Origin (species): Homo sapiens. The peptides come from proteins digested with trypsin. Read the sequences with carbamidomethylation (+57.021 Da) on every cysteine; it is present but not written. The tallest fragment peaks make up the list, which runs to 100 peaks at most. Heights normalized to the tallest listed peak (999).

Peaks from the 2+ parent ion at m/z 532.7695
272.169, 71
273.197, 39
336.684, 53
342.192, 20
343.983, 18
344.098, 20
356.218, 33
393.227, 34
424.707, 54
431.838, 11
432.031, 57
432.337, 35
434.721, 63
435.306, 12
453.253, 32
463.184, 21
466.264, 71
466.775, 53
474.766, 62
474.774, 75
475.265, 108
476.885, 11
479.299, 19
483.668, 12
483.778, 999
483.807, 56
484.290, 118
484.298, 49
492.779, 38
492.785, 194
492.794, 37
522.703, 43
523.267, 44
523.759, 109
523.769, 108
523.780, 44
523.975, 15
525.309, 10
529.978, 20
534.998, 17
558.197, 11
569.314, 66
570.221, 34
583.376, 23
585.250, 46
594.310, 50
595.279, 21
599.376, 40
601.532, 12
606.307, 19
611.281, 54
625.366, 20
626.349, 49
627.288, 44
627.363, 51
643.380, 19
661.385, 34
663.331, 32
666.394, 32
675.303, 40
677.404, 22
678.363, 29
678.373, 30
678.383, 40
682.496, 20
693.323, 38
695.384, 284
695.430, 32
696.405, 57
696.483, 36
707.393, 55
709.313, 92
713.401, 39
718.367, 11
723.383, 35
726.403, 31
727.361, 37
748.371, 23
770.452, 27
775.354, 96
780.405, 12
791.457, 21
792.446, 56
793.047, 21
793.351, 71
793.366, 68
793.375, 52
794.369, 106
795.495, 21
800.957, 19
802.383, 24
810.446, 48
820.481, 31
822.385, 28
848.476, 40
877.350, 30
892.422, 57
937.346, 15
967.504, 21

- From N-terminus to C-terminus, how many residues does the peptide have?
  8 amino acid residues.

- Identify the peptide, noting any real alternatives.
  EILNRS[+79.9663]PR [95%]

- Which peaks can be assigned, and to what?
  272.169  y2+ +PR
595.279  y4+ +RS[+79.9663]
709.313  y5+ +N
822.385  y6+ +L
356.218  b3+ +EIL
793.366  b6+ +NRS[+79.9663]
695.384  b6-H3PO4+
775.354  b6-H2O+
792.446  b7-H3PO4+
483.778  prec-H3PO4++
523.759  prec-H2O++

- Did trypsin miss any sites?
  Number missed: 1, directly after R5.

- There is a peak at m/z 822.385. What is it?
  You are looking at y6+ at m/z 822.385, which corresponds to the last 6 residues (LNRSPR), charge 1+.

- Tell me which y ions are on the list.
  y2, y4, y5 and y6.